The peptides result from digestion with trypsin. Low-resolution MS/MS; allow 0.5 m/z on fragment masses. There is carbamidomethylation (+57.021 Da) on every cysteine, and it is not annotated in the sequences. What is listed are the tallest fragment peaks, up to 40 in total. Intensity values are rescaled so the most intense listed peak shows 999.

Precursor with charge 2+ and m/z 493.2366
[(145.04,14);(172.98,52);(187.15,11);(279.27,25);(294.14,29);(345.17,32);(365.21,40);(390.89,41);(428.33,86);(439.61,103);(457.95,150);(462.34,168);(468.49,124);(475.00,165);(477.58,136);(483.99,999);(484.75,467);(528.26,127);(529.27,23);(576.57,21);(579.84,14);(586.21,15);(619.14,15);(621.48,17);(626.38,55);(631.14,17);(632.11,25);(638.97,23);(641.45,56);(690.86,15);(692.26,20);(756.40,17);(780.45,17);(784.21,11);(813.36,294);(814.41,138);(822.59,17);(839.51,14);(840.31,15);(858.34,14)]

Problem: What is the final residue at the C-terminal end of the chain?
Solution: K = lysine.

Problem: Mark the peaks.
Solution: 172.98 [b2], 294.14 [y2], 345.17 [b4], 365.21 [y3], 457.95 [y8++], 483.99 [parent-H2O++], 528.26 [y4], 529.27 [y4 iso1], 641.45 [y5], 813.36 [y7], 814.41 [y7 iso1]

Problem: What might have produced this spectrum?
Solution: ATGDIYAM[Oxidation]K (99%)

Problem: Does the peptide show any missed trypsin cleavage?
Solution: No missed sites.